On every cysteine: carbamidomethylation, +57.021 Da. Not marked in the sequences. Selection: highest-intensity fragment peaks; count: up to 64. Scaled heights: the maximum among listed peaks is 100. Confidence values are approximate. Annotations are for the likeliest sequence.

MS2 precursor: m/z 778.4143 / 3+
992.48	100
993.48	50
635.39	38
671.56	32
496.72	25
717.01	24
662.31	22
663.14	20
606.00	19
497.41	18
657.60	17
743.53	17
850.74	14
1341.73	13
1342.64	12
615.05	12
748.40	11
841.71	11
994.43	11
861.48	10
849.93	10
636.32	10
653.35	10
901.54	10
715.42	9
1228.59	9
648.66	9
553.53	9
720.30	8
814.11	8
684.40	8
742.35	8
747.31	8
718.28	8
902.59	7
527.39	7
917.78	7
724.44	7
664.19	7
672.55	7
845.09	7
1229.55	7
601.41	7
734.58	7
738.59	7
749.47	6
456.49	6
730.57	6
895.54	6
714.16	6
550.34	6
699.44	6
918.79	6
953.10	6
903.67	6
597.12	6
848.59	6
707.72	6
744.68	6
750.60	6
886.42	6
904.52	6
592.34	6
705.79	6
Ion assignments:
635.39 y5
748.40 y6 +L
895.54 y7 +F
992.48 y8 +P
496.72 y8 2+
553.53 y9 2+ +L
717.01 y12 2+ +PTE
527.39 b5
901.54 b9
550.34 b11 2+ +PT
1228.59 b12 +E
615.05 b12 2+
1341.73 b13 +L
671.56 b13 2+
720.30 b14 2+ +P
849.93 b16 2+ +FL
606.00 b12-H2O 2+
662.31 b13-H2O 2+
636.32 y5 M+1
749.47 y6 M+1
993.48 y8 M+1
1229.55 b12 M+1
1342.64 b13 M+1
Best candidate: KTIIATGSEPTELPFLPFDEK (high)
Modifications: none
Formula: C108H169N23O34
Calculated mass: 2332.2202 Da
Explained intensity: 57%
Bonds covered: 8 of 20
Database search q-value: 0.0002
Measured neutral mass: 2332.221 Da
Order not fixed by the main ion series: K1-A5, T6-E9, P10-T11, P17-K21

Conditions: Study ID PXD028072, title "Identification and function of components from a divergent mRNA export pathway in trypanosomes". Material from Trypanosoma cruzi Dm28c was analysed. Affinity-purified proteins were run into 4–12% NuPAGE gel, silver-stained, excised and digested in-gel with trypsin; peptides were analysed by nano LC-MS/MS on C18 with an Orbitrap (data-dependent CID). Conditions of this sample: strain: Dm28c; genotype: wild type. Proteins were proteolysed with trypsin. Instrument: LTQ Orbitrap XL ETD. Fragment m/z values are accurate only to about 0.5.